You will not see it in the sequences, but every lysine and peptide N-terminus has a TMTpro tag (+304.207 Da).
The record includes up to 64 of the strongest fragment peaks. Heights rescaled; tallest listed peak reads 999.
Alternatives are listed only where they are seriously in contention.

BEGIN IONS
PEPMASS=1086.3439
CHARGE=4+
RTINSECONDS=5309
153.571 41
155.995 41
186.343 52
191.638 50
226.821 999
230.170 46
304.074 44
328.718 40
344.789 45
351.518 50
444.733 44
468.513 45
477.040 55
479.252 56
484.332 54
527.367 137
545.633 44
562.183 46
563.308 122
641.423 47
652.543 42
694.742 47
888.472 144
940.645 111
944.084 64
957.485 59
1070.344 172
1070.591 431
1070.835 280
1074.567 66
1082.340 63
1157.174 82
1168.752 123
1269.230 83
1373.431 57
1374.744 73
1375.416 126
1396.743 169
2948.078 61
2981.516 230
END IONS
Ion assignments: {"y3 +GKK": 940.645, "y4++ +I": 527.367, "y5 +D": 1168.752, "y6++ +I": 641.423, "y15++": 1157.174, "y17++ +SH": 1269.230, "b3 +SGN": 563.308, "b6 +PLD": 888.472, "b8 +SV": 1074.567, "b7-H2O": 957.485, "parent-CH4SO++++": 1070.344, "parent-CH4SO++++ isotope": 1070.591, "parent-CH4SO++++ 2nd isotope": 1070.835}
Likeliest peptide: SGNPLDSVTQM(ox)GAQVSHGQLETILNYIDIGKK
P(correct): 0.90
Close rivals: none found
Mass error: +0.1 ppm; Matched intensity: 41%; Bond coverage: 9 of 31; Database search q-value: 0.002; Neutral mass: 4341.346 Da; Order not fixed by the main ion series: S1-N3, P4-D6, S7-V8, T9-V15, S16-H17, G18-Y26, G30-K32

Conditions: Digestion: trypsin. The measurements were made on Orbitrap Fusion Lumos.